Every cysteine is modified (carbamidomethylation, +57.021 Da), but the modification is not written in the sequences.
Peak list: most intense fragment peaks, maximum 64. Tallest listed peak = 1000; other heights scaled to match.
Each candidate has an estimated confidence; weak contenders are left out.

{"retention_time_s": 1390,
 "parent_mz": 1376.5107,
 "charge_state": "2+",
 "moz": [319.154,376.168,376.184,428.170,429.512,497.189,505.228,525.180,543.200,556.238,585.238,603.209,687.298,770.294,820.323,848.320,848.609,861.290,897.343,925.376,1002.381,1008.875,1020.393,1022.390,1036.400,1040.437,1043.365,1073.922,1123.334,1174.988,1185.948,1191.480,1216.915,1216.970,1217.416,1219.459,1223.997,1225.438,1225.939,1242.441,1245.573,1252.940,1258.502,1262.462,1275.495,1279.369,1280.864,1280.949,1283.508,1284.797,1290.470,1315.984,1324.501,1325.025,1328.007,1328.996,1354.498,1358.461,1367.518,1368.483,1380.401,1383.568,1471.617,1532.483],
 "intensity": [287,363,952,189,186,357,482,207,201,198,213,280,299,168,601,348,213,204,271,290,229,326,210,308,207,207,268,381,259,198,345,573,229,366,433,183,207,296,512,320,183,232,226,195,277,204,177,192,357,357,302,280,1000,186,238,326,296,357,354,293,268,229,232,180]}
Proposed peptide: SSGAPQDSDSSATCS[Phospho]ADEVDEAEGGDK
ID confidence: very low, 35%
Next best: S[Phospho]SGAPQDSDSSATCSADEVDEAEGGDK (very low, 15%)
Neutral mass: 2751.007 Da
Peak identities (top candidate): 1324.501 -> y26-NH3++, 376.184 -> y4, 820.323 -> y8, 1191.480 -> b13, 1225.939 -> y23++ isotope, 505.228 -> y5, 1367.518 -> precursor-H2O++, 687.298 -> y7-H2O, 1225.438 -> y23++, 1002.381 -> b11-NH3, 1280.949 -> y25-NH3++

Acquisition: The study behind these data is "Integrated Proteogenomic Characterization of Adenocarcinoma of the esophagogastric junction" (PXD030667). The sample was prepared from Homo sapiens. The proteins were cleaved with trypsin. Source instrument: autoflex.